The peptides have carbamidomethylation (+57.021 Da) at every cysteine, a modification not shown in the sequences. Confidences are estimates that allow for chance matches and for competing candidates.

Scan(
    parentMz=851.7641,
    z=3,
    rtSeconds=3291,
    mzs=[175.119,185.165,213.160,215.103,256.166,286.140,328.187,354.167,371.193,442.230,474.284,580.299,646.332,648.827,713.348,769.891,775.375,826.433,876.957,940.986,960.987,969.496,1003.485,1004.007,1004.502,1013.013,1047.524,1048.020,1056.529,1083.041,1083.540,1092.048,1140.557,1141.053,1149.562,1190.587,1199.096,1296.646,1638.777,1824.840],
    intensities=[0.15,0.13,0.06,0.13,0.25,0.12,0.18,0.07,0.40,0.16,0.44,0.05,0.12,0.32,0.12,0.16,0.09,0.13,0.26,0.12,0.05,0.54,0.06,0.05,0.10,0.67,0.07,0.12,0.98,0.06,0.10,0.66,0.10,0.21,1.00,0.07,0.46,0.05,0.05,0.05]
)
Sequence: (carb)-IVDASSGQTLLEHRVEEGDIWR
Confidence in the match: 90%
Chemical formula: C109H173N33O38 | Calculated monoisotopic mass: 2552.2619 Da | Precursor mass error: +3.3 ppm | Cleavages seen: 18 of 21 | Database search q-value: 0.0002 | Species: Candidatus Nitrospira | Measured neutral mass: 2552.270 Da | Order not shown by the fragments: V15-E16, G18-D19, I20-W21
Assignments:
| m/z | ion |
|---|---|
| 1149.562 | y(20)^2+ |
| 1056.529 | y(18)^2+ |
| 1013.013 | y(17)^2+ |
| 1092.048 | y(19)^2+ |
| 969.496 | y(16)^2+ |
| 1199.096 | y(21)^2+ |
| 474.284 | y(3) |
| 371.193 | b(3) |
| 648.827 | y(10)^2+ |
| 876.957 | y(14)^2+ |
| 256.166 | b(2) |
| 1141.053 | y(20)-17^2+ |
| 769.891 | y(12)^2+ |
| 442.230 | b(4) |
| 175.119 | y(1) |
| 826.433 | y(13)^2+ |
| 215.103 | VD internal |
| 713.348 | y(11)^2+ |
| 1048.020 | y(18)-17^2+ |
| 646.332 | y(5) |
| 940.986 | y(15)^2+ |
| 286.140 | VDA internal |
| 1140.557 | y(20)-18^2+ |
| 1004.502 | y(17)-17^2+ |
| 1083.540 | y(19)-17^2+ |
| 775.375 | y(6) |
| 1190.587 | y(21)-17^2+ |
| 1047.524 | y(18)-18^2+ |
| 1083.041 | y(19)-18^2+ |
| 1003.485 | y(8) |
| 960.987 | y(16)-17^2+ |
| 580.299 | y(9)^2+ |
| 1296.646 | y(10) |
| 1004.007 | y(17)-18^2+ |

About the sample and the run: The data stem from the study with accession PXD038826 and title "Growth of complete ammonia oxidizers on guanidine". Biological source: Candidatus Nitrospira inopinata. enzyme=trypsin. Spectra were acquired by HCD fragmentation; the instrument was Q Exactive HF.